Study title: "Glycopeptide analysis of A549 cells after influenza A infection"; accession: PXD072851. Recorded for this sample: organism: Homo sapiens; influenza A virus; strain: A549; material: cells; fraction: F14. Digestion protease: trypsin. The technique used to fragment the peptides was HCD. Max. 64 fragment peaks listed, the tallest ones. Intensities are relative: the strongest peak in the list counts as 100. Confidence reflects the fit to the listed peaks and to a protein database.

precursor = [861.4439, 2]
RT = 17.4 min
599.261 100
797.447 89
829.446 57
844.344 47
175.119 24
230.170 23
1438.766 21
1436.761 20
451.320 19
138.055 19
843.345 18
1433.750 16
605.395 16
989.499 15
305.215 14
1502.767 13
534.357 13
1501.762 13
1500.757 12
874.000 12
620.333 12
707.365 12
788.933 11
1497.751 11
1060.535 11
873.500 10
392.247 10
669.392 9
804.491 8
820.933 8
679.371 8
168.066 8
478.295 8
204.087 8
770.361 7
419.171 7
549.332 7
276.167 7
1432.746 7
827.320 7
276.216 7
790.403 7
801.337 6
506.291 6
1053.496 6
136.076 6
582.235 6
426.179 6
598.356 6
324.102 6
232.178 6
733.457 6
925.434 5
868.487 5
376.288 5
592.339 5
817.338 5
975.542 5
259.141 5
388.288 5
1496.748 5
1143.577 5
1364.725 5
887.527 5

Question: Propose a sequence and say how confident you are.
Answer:
* [TMTpro]-SNNSM[Oxidation]AQAM[Oxidation]K[TMTpro] [99%]

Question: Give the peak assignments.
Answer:
305.215: cleaved tag
392.247: b1
451.320: y1
478.295: a2
506.291: b2
534.357: y2-CH4SO
592.339: a3
598.356: y2
605.395: y3-CH4SO
620.333: b3
669.392: y3
679.371: a4
707.365: b4
733.457: y4-CH4SO
790.403: b5-CH4SO
797.447: y4
804.491: y5-CH4SO
829.446: p-CH4SO(2+)
868.487: y5
925.434: b6
989.499: b7-CH4SO
1053.496: b7
1060.535: b8-CH4SO